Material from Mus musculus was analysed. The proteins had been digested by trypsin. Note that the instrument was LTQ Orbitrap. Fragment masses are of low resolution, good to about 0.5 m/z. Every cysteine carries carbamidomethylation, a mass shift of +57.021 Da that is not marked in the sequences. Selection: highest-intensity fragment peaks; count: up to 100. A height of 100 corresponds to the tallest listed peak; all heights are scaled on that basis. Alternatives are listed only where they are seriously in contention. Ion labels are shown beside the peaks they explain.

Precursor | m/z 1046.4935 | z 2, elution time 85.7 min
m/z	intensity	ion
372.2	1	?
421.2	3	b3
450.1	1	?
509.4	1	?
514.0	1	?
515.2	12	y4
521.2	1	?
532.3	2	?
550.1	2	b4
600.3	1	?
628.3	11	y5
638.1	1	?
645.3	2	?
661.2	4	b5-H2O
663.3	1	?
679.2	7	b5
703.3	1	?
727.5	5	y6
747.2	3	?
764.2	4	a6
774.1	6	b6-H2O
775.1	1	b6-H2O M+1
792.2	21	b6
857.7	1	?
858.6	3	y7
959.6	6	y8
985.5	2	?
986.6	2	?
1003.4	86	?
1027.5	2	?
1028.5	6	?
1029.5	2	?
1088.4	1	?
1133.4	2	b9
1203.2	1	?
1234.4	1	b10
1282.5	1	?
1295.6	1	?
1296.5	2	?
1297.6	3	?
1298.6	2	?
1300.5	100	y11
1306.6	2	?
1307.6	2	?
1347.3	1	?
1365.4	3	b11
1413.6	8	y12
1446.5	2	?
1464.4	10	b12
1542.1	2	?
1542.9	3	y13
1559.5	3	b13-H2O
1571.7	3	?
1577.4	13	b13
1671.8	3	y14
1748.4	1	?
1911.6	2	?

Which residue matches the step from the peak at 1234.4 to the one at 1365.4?
The match is methionine (M): gap 131.0, residue mass 131.0.

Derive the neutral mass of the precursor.
M = (m/z − 1.00728) × 2 = 2090.972 Da.

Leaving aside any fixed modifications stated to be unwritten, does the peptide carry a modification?
Yes - a heavy SILAC label on R17.

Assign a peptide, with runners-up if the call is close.
CFIEEIPDETMVIGNYR(+6)
Estimated confidence: 99%

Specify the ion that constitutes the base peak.
The peak at m/z 1300.5 is y11: the last 11 residues (PDETMVIGNYR), charge 1+.

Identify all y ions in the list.
y4, y5, y6, y7, y8, y11, y12, y13 and y14.

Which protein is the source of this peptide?
Transmembrane emp24 domain-containing protein 4 (Tmed4, Q8R1V4), residues 41 to 57; the same sequence is also encoded elsewhere (other genes: 1).